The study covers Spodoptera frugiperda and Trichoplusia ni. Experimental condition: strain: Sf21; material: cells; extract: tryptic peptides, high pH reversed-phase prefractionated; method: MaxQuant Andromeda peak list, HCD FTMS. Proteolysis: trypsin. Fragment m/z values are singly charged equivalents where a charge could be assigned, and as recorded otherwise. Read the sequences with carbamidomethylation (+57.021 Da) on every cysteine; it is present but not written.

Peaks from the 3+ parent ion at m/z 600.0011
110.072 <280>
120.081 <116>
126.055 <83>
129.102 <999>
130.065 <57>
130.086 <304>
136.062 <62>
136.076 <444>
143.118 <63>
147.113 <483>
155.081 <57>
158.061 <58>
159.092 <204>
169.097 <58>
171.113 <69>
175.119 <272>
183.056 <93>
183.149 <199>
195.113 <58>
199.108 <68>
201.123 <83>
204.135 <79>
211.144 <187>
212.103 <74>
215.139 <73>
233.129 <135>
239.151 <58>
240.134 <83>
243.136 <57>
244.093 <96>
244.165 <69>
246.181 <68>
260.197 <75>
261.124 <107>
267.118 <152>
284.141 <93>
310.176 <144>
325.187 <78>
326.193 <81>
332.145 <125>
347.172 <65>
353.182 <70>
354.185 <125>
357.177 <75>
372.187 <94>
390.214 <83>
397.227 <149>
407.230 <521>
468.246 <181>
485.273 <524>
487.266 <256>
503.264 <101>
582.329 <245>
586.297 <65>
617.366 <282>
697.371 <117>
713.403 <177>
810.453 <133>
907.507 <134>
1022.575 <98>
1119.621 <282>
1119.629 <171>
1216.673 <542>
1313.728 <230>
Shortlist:
* KQDLPPPGGYKPIPYK - high
Modified residues: none
Molecular formula: C86H132N20O22
Precursor error: -0.6 ppm
Intensity explained: 63%
Bond coverage: 9 of 15
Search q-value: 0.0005
Order not fixed by the main ion series: K1-D3, G8-K11, P12-I13
Ions assigned:
120.081: b2-H2O++
129.102: y1-H2O+
130.086: y1-NH3+
136.076: immonium Y
147.113: y1+
155.081: int(PG)
183.149: int(LP-CO)
195.113: int(PP)
211.144: int(LP)
212.103: int(PGG)
233.129: int(PY-CO)
239.151: b2-H2O+
240.134: b2-NH3+
244.093: int(QD)
261.124: int(PY)
310.176: y2+
357.177: int(QDL)
372.187: b3+
407.230: y3+
468.246: b4-NH3+
485.273: b4+
503.264: int(PGGYK)
582.329: b5+
617.366: y5+
1022.575: y9+
1119.621: y10+
1216.673: y11+
1313.728: y12+